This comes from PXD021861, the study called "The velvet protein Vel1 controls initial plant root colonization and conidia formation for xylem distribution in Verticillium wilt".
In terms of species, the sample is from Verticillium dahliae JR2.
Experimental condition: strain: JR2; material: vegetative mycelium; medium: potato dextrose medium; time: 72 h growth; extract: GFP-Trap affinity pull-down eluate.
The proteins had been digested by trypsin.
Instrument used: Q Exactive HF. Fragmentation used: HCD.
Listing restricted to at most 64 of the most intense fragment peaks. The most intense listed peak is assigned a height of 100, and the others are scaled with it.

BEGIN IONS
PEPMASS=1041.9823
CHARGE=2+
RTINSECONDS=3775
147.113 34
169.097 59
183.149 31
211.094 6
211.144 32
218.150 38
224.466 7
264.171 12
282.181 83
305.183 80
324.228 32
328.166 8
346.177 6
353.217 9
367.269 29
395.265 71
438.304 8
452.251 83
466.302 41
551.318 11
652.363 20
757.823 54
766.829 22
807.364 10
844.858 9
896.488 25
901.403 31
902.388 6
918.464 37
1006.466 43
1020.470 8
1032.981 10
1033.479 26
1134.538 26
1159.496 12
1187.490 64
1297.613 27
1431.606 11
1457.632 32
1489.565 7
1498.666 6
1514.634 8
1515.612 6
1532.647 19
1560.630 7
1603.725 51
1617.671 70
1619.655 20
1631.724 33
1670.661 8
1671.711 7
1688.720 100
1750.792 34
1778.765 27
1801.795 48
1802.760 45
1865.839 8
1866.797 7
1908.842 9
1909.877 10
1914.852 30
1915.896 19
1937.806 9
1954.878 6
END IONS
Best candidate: APILAC[Carbamidomethyl]C[Carbamidomethyl]YSEPFTVFSAK, carrying a sodium ion in place of a proton (+21.982 Da) at an undetermined site
Conf.: fairly high, 90%
Measured neutral mass: 2081.950 Da
Annotation: 147.113 = y1 | 169.097 = b2 | 183.149 = internal-PI-CO | 211.144 = internal-PI | 218.150 = y2 | 264.171 = b3-H2O | 282.181 = b3 | 305.183 = y3 | 324.228 = internal-PIL | 328.166 = internal-PFT-H2O | 346.177 = internal-PFT | 367.269 = a4 | 395.265 = b4 | 452.251 = y4 | 466.302 = b5 | 551.318 = y5 | 652.363 = y6 | 844.858 = y14²⁺ | 896.488 = y8 | 901.403 = y15²⁺ | 1006.466 = y17²⁺ | 1032.981 = precursor-H2O²⁺ | 1033.479 = precursor-NH3²⁺ | 1134.538 = y10 | 1159.496 = a10 | 1187.490 = b10 | 1297.613 = y11 | 1431.606 = b12 | 1457.632 = y12 | 1514.634 = b13-H2O | 1532.647 = b13 | 1603.725 = a14 | 1617.671 = y13 | 1631.724 = b14 | 1688.720 = y14 | 1801.795 = y15 | 1865.839 = b16